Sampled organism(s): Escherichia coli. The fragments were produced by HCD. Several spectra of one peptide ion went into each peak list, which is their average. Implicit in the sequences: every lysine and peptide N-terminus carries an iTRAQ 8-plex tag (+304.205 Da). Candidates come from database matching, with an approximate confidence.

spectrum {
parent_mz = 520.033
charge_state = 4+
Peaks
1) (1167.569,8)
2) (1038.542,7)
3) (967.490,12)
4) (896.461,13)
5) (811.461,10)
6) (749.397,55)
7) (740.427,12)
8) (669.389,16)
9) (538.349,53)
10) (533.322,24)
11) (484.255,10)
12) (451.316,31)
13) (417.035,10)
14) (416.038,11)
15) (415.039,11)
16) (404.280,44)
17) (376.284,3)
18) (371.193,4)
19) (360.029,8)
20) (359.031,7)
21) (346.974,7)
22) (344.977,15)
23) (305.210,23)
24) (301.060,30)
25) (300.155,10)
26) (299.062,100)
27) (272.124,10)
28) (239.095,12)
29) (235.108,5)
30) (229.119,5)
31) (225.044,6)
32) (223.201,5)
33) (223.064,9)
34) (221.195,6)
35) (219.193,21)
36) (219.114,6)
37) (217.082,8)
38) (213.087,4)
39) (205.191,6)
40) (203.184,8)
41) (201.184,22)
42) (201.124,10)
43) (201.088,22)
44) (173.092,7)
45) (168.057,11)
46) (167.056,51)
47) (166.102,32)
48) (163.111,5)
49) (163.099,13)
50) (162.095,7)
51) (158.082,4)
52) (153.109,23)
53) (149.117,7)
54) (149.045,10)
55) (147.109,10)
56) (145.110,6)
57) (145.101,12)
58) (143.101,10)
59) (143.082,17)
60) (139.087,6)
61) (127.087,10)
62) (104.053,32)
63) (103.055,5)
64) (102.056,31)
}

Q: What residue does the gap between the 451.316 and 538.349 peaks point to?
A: The spacing comes out at 87.033. That corresponds to serine (S), residue mass 87.032.

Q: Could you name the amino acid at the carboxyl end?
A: Lysine (K)

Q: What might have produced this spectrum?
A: VETDFAAEVAAMSK, 99%

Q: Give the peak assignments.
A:
y1 451.316
y2 538.349
y3 669.389
y4 740.427
y5 811.461
b1 404.280
b2 533.322
b4 749.397
b5 896.461
b6 967.490
b7 1038.542
b8 1167.569
a1 376.284
internal AAE 272.124
internal AEV 300.155
internal AAEV 371.193
Imm-E 102.056
Imm-M 104.053
cleaved tag 305.210

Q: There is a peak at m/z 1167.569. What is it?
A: Ion: b8. m/z: 1167.569. Corresponds to the first 8 residues (VETDFAAE), charge 1+.

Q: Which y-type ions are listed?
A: y1, y2, y3, y4 and y5.